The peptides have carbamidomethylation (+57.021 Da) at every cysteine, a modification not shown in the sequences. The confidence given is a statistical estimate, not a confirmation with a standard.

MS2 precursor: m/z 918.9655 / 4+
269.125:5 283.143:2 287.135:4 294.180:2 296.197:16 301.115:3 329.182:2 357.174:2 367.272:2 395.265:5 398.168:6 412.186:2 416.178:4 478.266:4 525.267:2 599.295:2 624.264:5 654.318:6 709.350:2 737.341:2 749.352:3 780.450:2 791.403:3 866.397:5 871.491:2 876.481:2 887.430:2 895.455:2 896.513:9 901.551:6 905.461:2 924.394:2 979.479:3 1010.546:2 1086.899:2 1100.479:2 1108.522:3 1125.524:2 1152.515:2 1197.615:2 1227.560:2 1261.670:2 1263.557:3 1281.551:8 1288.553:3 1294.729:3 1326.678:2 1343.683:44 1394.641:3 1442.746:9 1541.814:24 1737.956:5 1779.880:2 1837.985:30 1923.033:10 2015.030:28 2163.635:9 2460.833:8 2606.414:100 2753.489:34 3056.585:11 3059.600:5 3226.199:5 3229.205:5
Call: GQTEPDPAQDIELQLDGQPVVVPQGRPVACPSFK
How sure: 90%
Formula: C160H254N44O53S | Backbone bonds with an ion: 14 of 33 | Protein's organism: Rattus norvegicus | Precursor neutral mass: 3671.833 Da | Residues whose order the peaks leave open: G1-T3, P5-Q9, D10-I11, Q14-D16, G17-Q18, P19-V20, P23-R26, P27-C30, P31-S32, F33-K34
Ion assignments:
b3-H2O 269.125
b3 287.135
y2 294.180
PVV internal 296.197
DGQ internal 301.115
QDI internal 357.174
PVVV internal 395.265
b4-H2O 398.168
b4 416.178
y4 478.266
PAQDI internal 525.267
PDPAQD internal 624.264
y8-H2O 887.430
y8 905.461
b9 924.394
b11 1152.515
b12-H2O 1263.557
b12 1281.551
y12-NH3 1326.678
y12 1343.683
b13 1394.641
y13 1442.746
y14 1541.814
y16 1737.956
y18 1923.033

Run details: Species sampled: Rattus norvegicus. Digest: trypsin. The experiment used Q Exactive as its mass spectrometer.